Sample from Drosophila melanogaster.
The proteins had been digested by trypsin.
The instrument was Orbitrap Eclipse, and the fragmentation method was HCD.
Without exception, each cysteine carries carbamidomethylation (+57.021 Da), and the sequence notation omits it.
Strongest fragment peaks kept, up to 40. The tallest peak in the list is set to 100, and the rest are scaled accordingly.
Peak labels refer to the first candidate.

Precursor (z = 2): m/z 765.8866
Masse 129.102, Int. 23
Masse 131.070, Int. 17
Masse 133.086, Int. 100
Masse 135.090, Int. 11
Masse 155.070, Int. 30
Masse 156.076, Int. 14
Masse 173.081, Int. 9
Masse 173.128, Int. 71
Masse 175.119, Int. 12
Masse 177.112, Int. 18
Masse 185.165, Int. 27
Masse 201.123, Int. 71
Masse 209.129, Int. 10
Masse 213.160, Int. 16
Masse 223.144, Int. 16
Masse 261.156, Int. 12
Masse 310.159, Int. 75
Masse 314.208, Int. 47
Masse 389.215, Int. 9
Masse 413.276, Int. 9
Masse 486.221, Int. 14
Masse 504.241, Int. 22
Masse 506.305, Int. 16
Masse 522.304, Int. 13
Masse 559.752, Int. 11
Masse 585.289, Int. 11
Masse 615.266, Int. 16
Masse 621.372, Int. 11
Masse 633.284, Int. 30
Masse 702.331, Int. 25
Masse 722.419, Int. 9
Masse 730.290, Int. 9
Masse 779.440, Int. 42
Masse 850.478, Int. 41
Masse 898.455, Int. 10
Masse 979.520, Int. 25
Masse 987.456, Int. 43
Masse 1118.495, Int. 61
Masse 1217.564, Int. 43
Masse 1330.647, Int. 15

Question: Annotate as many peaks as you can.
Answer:
y1-H2O: 129.102
a2: 173.128
internal-IV-CO: 185.165
b2: 201.123
internal-IV: 213.160
y2: 261.156
b3: 314.208
y3: 389.215
b4: 413.276
internal-MK[+226.0776]: 486.221
y4: 504.241
y7++: 559.752
internal-VMK[+226.0776]: 585.289
internal-MK[+226.0776]E: 615.266
y5: 633.284
internal-MK[+226.0776]ED: 730.290
y6: 987.456
y7: 1118.495
y8: 1217.564
y9: 1330.647

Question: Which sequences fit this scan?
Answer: SIIVMK[+226.0776]EDQNK
ID confidence: highly likely, 90%

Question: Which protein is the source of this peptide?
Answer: Proteasome subunit beta (Prosbeta4, Q9VJJ0), residues 24 to 34.

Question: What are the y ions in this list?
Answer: y2, y3, y4, y5, y6, y7, y8 and y9.

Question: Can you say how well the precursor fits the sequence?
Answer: The calculated value is m/z 765.8864, and the resulting error is +0.3 ppm.